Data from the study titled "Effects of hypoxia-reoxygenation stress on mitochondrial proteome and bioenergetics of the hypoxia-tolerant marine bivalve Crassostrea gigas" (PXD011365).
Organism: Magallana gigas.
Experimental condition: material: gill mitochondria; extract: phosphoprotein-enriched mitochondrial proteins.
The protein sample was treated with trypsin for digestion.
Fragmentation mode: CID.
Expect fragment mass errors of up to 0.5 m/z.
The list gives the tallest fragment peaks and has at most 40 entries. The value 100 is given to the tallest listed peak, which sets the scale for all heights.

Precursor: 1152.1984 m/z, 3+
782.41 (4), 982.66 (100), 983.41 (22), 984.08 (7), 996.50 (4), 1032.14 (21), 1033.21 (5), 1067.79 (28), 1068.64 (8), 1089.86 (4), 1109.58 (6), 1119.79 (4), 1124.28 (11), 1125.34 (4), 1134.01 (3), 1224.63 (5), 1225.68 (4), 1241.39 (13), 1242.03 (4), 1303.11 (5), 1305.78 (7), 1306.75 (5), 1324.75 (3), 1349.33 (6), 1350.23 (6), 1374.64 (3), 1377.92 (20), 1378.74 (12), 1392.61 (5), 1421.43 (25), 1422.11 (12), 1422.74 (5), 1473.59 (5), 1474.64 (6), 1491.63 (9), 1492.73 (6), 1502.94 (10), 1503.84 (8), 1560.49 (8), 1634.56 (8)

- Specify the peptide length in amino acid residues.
  30 residues.

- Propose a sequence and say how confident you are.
  TSFDYSGSEYAIAVPEREEVDIVDMEDIFK (confidence 99%)

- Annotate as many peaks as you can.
  y(16) 2+ 982.66 | y(18) 2+ 1067.79 | y(25) 2+ 1421.43 | y(17) 2+ 1032.14 | y(24) 2+ 1377.92 | y(21) 2+ 1241.39 | y(19) 2+ 1124.28 | y(26) 2+ 1502.94 | b(14) 1491.63 | y(27) 2+ 1560.49 | y(23) 2+ 1349.33 | b(14) M+1 1492.73 | y(9) 1109.58 | b(14)-H2O 1473.59 | y(10) 1224.63 | b(13) 1392.61 | y(10) M+1 1225.68 | y(6) 782.41 | y(8) 996.50 | b(13)-H2O 1374.64

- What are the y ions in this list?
  y6, y8, y9, y10, y16, y17, y18, y19, y21, y23, y24, y25, y26 and y27.

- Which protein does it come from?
  Cytochrome b-c1 complex subunit 2, mitochondrial (A0A8W8MH45), residues 253 to 282; the same sequence is also encoded elsewhere (other genes: 3).

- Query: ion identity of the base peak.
  m/z 982.66 is identified as y(16) 2+, representing the last 16 residues (PEREEVDIVDMEDIFK), charge 2+.